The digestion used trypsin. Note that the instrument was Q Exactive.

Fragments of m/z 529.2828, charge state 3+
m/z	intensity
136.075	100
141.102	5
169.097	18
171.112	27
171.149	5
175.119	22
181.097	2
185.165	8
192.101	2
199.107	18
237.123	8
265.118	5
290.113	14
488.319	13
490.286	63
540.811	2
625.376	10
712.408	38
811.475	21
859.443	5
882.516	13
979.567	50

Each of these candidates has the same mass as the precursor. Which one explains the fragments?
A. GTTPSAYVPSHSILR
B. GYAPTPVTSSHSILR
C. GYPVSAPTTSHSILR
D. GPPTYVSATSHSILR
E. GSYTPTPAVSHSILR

E - GSYTPTPAVSHSILR.

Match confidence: 99%
Interpreted peaks: {"175.119": "y1", "488.319": "y4", "625.376": "y5", "712.408": "y6", "811.475": "y7", "882.516": "y8", "979.567": "y9", "490.286": "y9^2", "540.811": "y10^2", "290.113": "b3-H2O", "141.102": "internal PA-CO", "169.097": "internal PA", "171.112": "internal AV", "181.097": "internal TP-H2O", "199.107": "internal TP", "237.123": "internal YT-CO", "265.118": "internal YT", "136.075": "imm. Y"}